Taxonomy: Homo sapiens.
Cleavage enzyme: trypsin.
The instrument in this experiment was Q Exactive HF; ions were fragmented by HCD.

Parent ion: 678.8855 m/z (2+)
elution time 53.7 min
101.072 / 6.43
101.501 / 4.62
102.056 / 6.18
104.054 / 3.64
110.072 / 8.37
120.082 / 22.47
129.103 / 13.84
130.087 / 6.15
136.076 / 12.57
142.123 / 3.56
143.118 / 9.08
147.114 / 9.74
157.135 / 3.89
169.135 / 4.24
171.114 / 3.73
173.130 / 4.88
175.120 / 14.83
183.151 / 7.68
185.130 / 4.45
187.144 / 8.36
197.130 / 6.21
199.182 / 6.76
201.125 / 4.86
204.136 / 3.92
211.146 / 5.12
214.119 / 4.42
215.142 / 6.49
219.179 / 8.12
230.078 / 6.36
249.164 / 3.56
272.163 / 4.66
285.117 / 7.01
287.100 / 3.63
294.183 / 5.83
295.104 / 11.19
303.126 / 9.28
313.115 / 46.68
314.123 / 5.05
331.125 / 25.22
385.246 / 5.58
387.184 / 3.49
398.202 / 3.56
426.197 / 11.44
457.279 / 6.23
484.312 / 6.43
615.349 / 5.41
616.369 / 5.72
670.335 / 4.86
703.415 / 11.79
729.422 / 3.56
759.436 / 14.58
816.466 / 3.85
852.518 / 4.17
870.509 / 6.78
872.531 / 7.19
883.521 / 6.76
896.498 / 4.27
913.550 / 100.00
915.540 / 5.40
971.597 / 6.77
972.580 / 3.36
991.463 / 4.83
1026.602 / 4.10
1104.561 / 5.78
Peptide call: [Formyl]-SNTLPISLQSIR
Confidence in the match: probable
Mods: formylation on the N-terminus | Theoretical neutral mass: 1355.7409 Da | Explained intensity: 47% | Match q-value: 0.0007 | Source protein: Leucine-rich PPR motif-containing protein, mitochondrial (LRPPRC, P42704) | Species: Homo sapiens
Ion assignments:
imm Q: 101.07
internal-IS-CO: 173.13
y(1): 175.12
internal-LP-CO: 183.15
internal-TL-CO: 187.14
internal-TL-H2O: 197.13
internal-IS: 201.13
internal-LP: 211.15
internal-TL: 215.14
b(2): 230.08
b(3)-H2O: 313.12
b(3): 331.13
b(4)-H2O: 426.20
y(8)²⁺: 457.28
y(6): 703.42
y(8): 913.55